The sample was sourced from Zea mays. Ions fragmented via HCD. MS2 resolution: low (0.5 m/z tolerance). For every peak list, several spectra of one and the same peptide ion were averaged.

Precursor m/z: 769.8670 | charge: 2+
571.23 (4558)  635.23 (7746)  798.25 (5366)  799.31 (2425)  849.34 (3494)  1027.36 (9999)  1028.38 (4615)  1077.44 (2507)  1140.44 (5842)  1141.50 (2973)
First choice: VGLELNDYGM(+15.99)QQR (confidence 0.90)
Molecular formula: C64H103N19O23S
Backbone bonds with an ion: 4 of 12
Residues whose order the peaks leave open: V1-E4, N6-D7, G9-R13
What each peak is: y5 635.23 | y6 798.25 | y8 1027.36 | y9 1140.44 | y9^2 571.23 | y6 iso1 799.31 | y8 iso1 1028.38 | y9 iso1 1141.50